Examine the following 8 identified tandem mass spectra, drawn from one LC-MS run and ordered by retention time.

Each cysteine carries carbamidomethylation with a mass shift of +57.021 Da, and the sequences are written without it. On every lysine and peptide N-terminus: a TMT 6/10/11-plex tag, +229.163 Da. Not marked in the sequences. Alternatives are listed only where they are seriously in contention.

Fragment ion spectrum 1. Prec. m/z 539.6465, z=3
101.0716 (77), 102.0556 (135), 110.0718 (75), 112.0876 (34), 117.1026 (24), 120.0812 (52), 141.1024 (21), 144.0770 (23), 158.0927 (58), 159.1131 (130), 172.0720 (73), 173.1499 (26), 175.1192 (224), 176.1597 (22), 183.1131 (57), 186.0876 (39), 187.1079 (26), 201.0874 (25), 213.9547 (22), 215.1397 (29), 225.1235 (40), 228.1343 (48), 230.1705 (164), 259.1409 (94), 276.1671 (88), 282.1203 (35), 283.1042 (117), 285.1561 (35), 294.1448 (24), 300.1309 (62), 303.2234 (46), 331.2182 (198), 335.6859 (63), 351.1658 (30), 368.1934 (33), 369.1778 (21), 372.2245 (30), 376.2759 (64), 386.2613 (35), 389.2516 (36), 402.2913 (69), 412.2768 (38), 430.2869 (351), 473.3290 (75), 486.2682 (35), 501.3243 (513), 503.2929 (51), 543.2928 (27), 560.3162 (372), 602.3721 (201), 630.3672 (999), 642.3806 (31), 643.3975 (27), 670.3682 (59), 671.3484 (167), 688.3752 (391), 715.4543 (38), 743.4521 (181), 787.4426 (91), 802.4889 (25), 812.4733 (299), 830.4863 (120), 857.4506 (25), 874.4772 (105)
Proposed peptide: TVAELSVQGNLTR
Conf.: 99%
Formula: C66[13C]4H122N19[15N]O23 | Precursor mass error: +5.0 ppm
Matched peaks: y1 (175.1192) | y2 (276.1671) | y3 (389.2516) | y4 (503.2929) | y5 (560.3162) | y6 (688.3752) | y7 (787.4426) | y8 (874.4772) | b1 (331.2182) | b2 (430.2869) | b3 (501.3243) | b4 (630.3672) | b5 (743.4521) | b6 (830.4863) | y1-NH3 (158.0927) | y2-NH3 (259.1409) | y3-NH3 (372.2245) | y4-NH3 (486.2682) | y5-NH3 (543.2928) | y6-H2O (670.3682) | y6-NH3 (671.3484) | y6-H2O++ (335.6859) | y8-NH3 (857.4506) | b2-H2O (412.2768) | b6-H2O (812.4733) | a1 (303.2234) | a2 (402.2913) | a3 (473.3290) | a4 (602.3721) | a5 (715.4543) | a6 (802.4889) | int(GN-CO) (144.0770) | int(SV-CO) (159.1131) | int(GN) (172.0720) | int(QG) (186.0876) | int(SV) (187.1079) | int(AE) (201.0874) | int(LT) (215.1397) | int(VQ) (228.1343) | int(VQG) (285.1561) | int(QGN) (300.1309) | immonium Q (101.0716) | immonium E (102.0556) | immonium R-NH3 (112.0876) | whole tag (230.1705)

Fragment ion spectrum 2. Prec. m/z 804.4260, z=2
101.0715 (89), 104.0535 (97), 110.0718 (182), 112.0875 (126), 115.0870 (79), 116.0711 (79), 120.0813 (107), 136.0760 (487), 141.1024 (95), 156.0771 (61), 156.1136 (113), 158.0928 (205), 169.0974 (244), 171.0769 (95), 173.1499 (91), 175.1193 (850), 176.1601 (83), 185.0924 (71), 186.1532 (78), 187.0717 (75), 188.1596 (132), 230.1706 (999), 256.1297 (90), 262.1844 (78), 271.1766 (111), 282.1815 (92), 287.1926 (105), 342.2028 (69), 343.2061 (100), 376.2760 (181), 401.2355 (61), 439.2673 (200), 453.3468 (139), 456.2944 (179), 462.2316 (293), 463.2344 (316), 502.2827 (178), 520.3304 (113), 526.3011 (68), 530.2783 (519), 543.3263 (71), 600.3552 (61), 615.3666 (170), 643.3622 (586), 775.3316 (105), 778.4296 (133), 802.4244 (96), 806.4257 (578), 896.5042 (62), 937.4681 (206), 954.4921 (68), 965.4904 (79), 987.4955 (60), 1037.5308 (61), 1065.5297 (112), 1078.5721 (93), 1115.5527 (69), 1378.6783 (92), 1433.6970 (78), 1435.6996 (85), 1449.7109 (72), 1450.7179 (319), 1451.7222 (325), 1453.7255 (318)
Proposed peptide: GGGELYMQSPALR
Conf.: 99%
Formula: C67[13C]4H115N18[15N]O21S | Precursor mass error: +2.1 ppm
Matched peaks: y1 (175.1193) | y4 (456.2944) | y5 (543.3263) | y7 (802.4244) | y8 (965.4904) | y9 (1078.5721) | b1 (287.1926) | b3 (401.2355) | b4 (530.2783) | b5 (643.3622) | b6 (806.4257) | b7 (937.4681) | b8 (1065.5297) | y1-NH3 (158.0928) | y2-NH3 (271.1766) | y4-NH3 (439.2673) | y5-NH3 (526.3011) | a4 (502.2827) | a5 (615.3666) | a6 (778.4296) | a8 (1037.5308) | int(PA-CO) (141.1024) | int(PA) (169.0974) | int(SP) (185.0924) | int(GE) (187.0717) | int(SPA) (256.1297) | int(PAL) (282.1815) | immonium Q (101.0715) | immonium M (104.0535) | immonium R-NH3 (112.0875) | immonium Y (136.0760) | whole tag (230.1706)

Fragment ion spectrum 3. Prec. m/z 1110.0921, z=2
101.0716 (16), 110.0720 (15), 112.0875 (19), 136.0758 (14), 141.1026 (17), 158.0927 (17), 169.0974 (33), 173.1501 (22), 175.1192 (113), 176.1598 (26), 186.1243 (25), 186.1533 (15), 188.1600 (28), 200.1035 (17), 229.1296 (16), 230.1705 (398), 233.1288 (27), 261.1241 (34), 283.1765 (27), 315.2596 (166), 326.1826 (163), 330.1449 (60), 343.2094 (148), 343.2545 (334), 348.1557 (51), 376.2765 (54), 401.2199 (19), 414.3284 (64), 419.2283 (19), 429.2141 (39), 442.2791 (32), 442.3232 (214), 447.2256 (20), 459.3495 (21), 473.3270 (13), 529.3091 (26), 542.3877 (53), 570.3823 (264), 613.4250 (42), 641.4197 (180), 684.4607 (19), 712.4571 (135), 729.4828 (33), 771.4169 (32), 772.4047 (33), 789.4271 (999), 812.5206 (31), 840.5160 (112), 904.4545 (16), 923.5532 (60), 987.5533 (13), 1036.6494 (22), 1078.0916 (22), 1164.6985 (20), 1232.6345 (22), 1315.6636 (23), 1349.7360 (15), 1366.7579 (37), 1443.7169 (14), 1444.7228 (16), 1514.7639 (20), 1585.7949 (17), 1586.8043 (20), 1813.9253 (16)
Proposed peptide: LVQAAQM[+15.9949]LQSDPYSVPAR
Conf.: 99%
Formula: C94[13C]4H160N25[15N]O30S | Precursor mass error: +3.5 ppm
Matched peaks: y1 (175.1192) | y3 (343.2094) | y4 (442.2791) | y5 (529.3091) | y7 (789.4271) | y8 (904.4545) | y11 (1232.6345) | b1 (343.2545) | b2 (442.3232) | b3 (570.3823) | b4 (641.4197) | b5 (712.4571) | b6 (840.5160) | b7 (987.5533) | y1-NH3 (158.0927) | y2-NH3 (229.1296) | y3-NH3 (326.1826) | y7-H2O (771.4169) | y7-NH3 (772.4047) | y12-CH4SO (1315.6636) | y13-CH4SO (1443.7169) | y14-CH4SO (1514.7639) | y15-CH4SO (1585.7949) | b7-CH4SO (923.5532) | b9-CH4SO (1164.6985) | b11-CH4SO (1366.7579) | a1 (315.2596) | a2 (414.3284) | a3 (542.3877) | a4 (613.4250) | a5 (684.4607) | a6 (812.5206) | parent-CH4SO++ (1078.0916) | int(PA-CO) (141.1026) | int(PA) (169.0974) | int(QA) (200.1035) | int(PY-CO) (233.1288) | int(PY) (261.1241) | int(PYS-H2O) (330.1449) | int(PYS) (348.1557) | int(PYSV) (447.2256) | immonium Q (101.0716) | immonium R-NH3 (112.0875) | immonium Y (136.0758) | whole tag (230.1705) | y13-CH4SO 13C (1444.7228) | y15-CH4SO 13C (1586.8043)

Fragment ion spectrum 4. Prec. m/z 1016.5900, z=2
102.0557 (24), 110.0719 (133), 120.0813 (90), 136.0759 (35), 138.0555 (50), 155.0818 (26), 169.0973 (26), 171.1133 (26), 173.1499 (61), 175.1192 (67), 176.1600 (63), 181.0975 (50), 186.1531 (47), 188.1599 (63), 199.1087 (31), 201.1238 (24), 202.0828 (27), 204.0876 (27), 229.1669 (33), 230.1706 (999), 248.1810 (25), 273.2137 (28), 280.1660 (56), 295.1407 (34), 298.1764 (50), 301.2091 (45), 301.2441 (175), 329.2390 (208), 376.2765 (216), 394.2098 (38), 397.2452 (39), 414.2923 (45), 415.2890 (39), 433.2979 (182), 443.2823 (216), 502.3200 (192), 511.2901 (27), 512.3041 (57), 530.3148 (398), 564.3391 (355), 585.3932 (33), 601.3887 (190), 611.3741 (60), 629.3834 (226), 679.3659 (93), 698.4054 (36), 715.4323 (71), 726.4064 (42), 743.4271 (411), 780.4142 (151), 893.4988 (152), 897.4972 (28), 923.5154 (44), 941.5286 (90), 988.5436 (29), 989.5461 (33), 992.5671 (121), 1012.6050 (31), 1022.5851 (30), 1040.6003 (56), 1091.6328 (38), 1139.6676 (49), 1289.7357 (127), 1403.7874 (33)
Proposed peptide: VNSVNPTVVLTDMGK
Conf.: 90%
Formula: C83[13C]8H156N20[15N]2O27S | Precursor mass error: +10.5 ppm
Matched peaks: y1 (376.2765) | y2 (433.2979) | y3 (564.3391) | y4 (679.3659) | y5 (780.4142) | y6 (893.4988) | y7 (992.5671) | y8 (1091.6328) | y10 (1289.7357) | y11 (1403.7874) | b1 (329.2390) | b2 (443.2823) | b3 (530.3148) | b4 (629.3834) | b5 (743.4271) | b7 (941.5286) | b8 (1040.6003) | b9 (1139.6676) | b3-H2O (512.3041) | b4-H2O (611.3741) | b5-NH3 (726.4064) | b7-H2O (923.5154) | b8-H2O (1022.5851) | a1 (301.2441) | a2 (415.2890) | a3 (502.3200) | a4 (601.3887) | a5 (715.4323) | a8 (1012.6050) | int(PT-CO) (171.1133) | int(PT-H2O) (181.0975) | int(PT) (199.1087) | int(TV) (201.1238) | int(NS) (202.0828) | int(PTV-H2O) (280.1660) | int(PTV) (298.1764) | int(PTVV) (397.2452) | whole tag (230.1706)

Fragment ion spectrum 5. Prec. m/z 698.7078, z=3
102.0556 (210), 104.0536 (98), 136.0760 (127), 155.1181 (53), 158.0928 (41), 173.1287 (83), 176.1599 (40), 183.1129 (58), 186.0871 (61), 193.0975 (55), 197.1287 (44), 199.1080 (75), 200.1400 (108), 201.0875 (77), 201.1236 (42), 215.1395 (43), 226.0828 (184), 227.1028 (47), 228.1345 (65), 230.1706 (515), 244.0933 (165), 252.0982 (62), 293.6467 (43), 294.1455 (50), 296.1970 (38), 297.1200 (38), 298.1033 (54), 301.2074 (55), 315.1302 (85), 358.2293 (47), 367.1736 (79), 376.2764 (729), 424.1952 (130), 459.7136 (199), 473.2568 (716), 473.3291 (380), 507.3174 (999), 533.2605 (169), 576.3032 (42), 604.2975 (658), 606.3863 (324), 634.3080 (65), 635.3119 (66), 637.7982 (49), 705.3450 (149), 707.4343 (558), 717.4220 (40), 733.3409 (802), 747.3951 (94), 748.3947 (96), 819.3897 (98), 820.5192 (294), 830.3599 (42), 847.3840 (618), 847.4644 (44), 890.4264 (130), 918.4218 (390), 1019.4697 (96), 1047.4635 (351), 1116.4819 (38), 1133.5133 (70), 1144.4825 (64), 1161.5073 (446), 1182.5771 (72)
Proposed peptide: AGDMENAENILTVMK
Conf.: 99%
Formula: C83[13C]8H154N20[15N]2O29S2 | Precursor mass error: +5.4 ppm
Matched peaks: y1 (376.2764) | y2 (507.3174) | y3 (606.3863) | y4 (707.4343) | y5 (820.5192) | b1 (301.2074) | b2 (358.2293) | b3 (473.2568) | b4 (604.2975) | b5 (733.3409) | b6 (847.3840) | b7 (918.4218) | b8 (1047.4635) | b9 (1161.5073) | b6-NH3 (830.3599) | b9-NH3 (1144.4825) | a4 (576.3032) | a5 (705.3450) | a6 (819.3897) | a7 (890.4264) | a8 (1019.4697) | a9 (1133.5133) | int(NA-CO) (158.0928) | int(TV-CO) (173.1287) | int(TV-H2O) (183.1129) | int(NA) (186.0871) | int(LT-H2O) (197.1287) | int(NI-CO) (200.1400) | int(AE) (201.0875) | int(TV) (201.1236) | int(LT) (215.1395) | int(EN-H2O) (226.0828) | int(NI) (228.1345) | int(EN) (244.0933) | int(ENA-H2O) (297.1200) | int(ENA) (315.1302) | immonium E (102.0556) | immonium M (104.0536) | whole tag (230.1706)

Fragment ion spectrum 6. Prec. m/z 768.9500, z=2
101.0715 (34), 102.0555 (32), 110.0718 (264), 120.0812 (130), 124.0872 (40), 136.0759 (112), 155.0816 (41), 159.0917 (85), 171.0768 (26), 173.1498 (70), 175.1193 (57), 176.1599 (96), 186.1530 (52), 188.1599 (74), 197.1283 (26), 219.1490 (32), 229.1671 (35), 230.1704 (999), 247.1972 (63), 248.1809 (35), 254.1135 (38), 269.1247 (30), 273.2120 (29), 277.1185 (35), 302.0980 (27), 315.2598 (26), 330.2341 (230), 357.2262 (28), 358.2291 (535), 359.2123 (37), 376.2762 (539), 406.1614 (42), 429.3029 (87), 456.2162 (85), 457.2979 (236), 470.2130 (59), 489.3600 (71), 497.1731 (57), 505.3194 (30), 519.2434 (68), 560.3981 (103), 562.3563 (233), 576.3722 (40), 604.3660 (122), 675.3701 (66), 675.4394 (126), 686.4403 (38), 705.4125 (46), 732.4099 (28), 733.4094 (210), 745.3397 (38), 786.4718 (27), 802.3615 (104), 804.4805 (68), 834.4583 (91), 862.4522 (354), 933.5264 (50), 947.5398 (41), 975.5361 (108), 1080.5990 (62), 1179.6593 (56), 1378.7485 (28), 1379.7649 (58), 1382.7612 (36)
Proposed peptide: QVFEELWK
Conf.: 99%
Formula: C68[13C]8H115N13[15N]2O18 | Precursor mass error: +6.6 ppm
Matched peaks: y1 (376.2762) | y2 (562.3563) | y3 (675.4394) | y4 (804.4805) | y5 (933.5264) | y6 (1080.5990) | y7 (1179.6593) | b1 (358.2291) | b2 (457.2979) | b3 (604.3660) | b4 (733.4094) | b5 (862.4522) | b6 (975.5361) | y4-H2O (786.4718) | a1 (330.2341) | a2 (429.3029) | a3 (576.3722) | a4 (705.4125) | a5 (834.4583) | a6 (947.5398) | int(FE) (277.1185) | int(FEE) (406.1614) | int(FEEL) (519.2434) | immonium Q (101.0715) | immonium E (102.0555) | immonium F (120.0812) | immonium W (159.0917) | whole tag (230.1704)

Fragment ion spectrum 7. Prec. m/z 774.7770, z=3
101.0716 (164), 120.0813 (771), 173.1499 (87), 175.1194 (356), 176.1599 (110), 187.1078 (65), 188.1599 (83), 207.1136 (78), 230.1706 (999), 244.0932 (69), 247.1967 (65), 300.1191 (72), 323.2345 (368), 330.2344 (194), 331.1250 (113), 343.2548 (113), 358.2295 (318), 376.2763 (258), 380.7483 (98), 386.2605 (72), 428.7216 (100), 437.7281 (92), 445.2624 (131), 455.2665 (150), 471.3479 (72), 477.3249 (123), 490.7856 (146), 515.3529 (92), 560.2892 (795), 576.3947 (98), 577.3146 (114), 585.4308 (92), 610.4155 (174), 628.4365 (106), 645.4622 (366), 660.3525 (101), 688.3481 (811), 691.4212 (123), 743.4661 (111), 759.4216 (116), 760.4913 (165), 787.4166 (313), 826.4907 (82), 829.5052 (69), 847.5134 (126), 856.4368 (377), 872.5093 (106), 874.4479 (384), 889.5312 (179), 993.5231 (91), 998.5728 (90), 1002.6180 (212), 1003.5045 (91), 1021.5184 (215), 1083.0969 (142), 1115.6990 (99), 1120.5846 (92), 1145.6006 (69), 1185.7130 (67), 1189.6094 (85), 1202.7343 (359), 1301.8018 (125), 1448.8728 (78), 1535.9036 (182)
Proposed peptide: QSDQVSFVSLIEDLKR
Conf.: 99%
Formula: C97[13C]8H174N24[15N]2O32 | Precursor mass error: +4.1 ppm
Matched peaks: y1 (175.1194) | y3 (645.4622) | y3++ (323.2345) | y4 (760.4913) | y4++ (380.7483) | y5 (889.5312) | y6 (1002.6180) | y7 (1115.6990) | y8 (1202.7343) | y9 (1301.8018) | y10 (1448.8728) | y11 (1535.9036) | b1 (358.2295) | b2 (445.2624) | b3 (560.2892) | b4 (688.3481) | b5 (787.4166) | b6 (874.4479) | b7 (1021.5184) | b8 (1120.5846) | y2-NH3 (515.3529) | y3-NH3 (628.4365) | y4-NH3 (743.4661) | y5-NH3 (872.5093) | y8-NH3 (1185.7130) | b6-H2O (856.4368) | b7-H2O (1003.5045) | b9-H2O (1189.6094) | a1 (330.2344) | a4 (660.3525) | a5 (759.4216) | a7 (993.5231) | int(VS) (187.1078) | int(DQ) (244.0932) | int(SDQ) (331.1250) | int(LK) (471.3479) | immonium Q (101.0716) | immonium F (120.0813) | whole tag (230.1706)
Probable second peptide in the scan: LPGISETAM[+15.9949]IFAGVDVTK/3 at m/z 775.11, with y1 (376.2763) | y2 (477.3249) | y3 (576.3947) | b4 (610.4155) | y4 (691.4212) | b6 (826.4907) | y6 (847.5134) | b8 (998.5728)

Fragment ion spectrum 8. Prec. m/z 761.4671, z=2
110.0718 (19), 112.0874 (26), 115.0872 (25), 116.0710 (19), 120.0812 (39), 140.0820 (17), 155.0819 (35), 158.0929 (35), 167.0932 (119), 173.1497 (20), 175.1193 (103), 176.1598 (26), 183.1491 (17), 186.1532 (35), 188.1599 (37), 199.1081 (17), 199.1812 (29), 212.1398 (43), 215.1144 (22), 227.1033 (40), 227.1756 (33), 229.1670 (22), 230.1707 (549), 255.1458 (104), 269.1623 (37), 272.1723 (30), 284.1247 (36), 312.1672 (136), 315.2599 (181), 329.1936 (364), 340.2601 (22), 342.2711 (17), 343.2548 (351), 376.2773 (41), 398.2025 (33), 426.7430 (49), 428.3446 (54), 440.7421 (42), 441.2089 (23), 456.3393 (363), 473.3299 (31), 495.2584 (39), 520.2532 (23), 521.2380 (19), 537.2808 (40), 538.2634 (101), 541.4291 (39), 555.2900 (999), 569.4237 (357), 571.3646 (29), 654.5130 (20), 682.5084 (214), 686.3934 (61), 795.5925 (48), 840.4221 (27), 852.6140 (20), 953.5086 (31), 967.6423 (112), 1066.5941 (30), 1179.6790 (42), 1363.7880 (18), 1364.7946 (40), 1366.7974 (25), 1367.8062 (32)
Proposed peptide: LLLLIGDPEGPR
Conf.: 99%
Formula: C67[13C]4H121N16[15N]O19 | Precursor mass error: +4.4 ppm
Matched peaks: y1 (175.1193) | y2 (272.1723) | y3 (329.1936) | y5 (555.2900) | y8 (840.4221) | y9 (953.5086) | y10 (1066.5941) | y11 (1179.6790) | b1 (343.2548) | b2 (456.3393) | b3 (569.4237) | b4 (682.5084) | b5 (795.5925) | b6 (852.6140) | b7 (967.6423) | y1-NH3 (158.0929) | y2-NH3 (255.1458) | y3-NH3 (312.1672) | y4-NH3 (441.2089) | y5-H2O (537.2808) | y5-NH3 (538.2634) | a1 (315.2599) | a2 (428.3446) | a3 (541.4291) | a4 (654.5130) | int(GP) (155.0819) | int(PE-CO) (199.1081) | int(LL-CO) (199.1812) | int(PE) (227.1033) | int(LL) (227.1756) | int(PEG) (284.1247) | int(LLL) (340.2601) | immonium R-NH3 (112.0874) | whole tag (230.1707)

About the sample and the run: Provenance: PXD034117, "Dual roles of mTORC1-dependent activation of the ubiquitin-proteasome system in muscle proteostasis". Sample source (organism): Mus musculus. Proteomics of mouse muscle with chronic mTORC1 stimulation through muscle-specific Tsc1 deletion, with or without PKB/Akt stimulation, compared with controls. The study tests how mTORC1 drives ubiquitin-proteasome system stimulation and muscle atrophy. Experimental condition: material: skeletal muscle. The proteins had been digested by trypsin. Instrument of acquisition: Q Exactive HF.